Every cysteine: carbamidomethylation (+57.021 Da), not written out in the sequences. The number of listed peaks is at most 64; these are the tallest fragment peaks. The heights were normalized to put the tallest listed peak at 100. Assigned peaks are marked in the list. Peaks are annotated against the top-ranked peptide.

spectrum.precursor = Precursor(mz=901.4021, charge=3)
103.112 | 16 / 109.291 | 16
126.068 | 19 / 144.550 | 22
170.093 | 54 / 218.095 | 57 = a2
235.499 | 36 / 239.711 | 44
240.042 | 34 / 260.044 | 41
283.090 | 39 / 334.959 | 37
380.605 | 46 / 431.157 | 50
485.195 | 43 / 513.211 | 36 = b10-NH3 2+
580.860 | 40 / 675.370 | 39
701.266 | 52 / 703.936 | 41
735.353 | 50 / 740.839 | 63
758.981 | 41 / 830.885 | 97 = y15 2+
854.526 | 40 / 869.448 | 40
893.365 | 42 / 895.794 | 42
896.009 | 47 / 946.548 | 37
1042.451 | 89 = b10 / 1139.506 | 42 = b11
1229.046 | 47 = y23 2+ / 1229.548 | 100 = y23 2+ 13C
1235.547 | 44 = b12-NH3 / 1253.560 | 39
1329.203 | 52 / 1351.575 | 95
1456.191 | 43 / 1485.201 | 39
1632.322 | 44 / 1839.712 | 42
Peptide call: NMGDVSMHGLPLVQDQEDSEGDNSK
Certainty: low, 60%

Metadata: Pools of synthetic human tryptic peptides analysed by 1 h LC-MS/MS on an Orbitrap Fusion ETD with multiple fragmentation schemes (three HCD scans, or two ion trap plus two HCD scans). The sample: run type: standard. Fragmentation was done with HCD. No biological sample was used; the peptides were synthesised.